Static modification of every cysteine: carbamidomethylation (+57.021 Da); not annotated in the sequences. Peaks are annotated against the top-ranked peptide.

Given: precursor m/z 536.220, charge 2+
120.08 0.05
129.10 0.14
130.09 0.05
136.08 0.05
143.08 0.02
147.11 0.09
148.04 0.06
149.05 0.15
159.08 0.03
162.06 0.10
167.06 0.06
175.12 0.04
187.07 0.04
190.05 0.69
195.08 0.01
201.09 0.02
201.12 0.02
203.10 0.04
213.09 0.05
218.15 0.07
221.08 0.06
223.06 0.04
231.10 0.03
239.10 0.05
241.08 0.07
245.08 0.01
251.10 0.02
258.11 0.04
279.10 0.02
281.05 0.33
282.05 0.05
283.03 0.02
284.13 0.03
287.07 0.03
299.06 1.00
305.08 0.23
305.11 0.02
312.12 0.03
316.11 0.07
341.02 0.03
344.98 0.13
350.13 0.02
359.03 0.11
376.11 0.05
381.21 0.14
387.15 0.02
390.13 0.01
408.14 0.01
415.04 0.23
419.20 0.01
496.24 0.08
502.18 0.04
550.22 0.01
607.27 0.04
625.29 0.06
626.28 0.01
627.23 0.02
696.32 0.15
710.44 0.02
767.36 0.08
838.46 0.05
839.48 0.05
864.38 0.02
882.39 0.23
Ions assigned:
* 190.05 = b1
* 305.08 = b2
* 882.39 = y8
* 696.32 = y6
* 381.21 = y3
* 129.10 = y1-H2O
* 162.06 = a1
* 147.11 = y1
* 767.36 = y7
* 496.24 = y4
* 218.15 = y2
* 316.11 = internal AED
* 241.08 = b2-CH4SO
* 625.29 = y5
* 130.09 = y1-NH3
* 136.08 = imm Y
* 258.11 = internal DAA
* 607.27 = y5-H2O
* 287.07 = b2-H2O
* 312.12 = b3-CH4SO
* 350.13 = internal DYA
* 387.15 = internal DAAE
* 864.38 = y8-H2O
* 627.23 = b6-CH4SO
* 201.12 = y2-NH3
* 390.13 = internal EDY-H2O
* 408.14 = internal EDY
Rank 1: [+42.0106]-M[+15.9949]DAAEDYAK
Est. probability: 0.99
Runners-up: nothing close
PTMs: acetylation on the N-terminus and oxidation on M1 | Molecular formula: C44H66N10O19S | Monoisotopic mass: 1070.4226 Da | Share of listed intensity explained: 46% | Bonds covered: 8 of 8 | From protein: Aspartate--tRNA ligase, cytoplasmic (DARS1, P14868) | Residues: 18-26 | Protein's organism: Homo sapiens | Precursor neutral mass: 1070.425 Da

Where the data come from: The sample was obtained from Homo sapiens. The fragments were produced by HCD.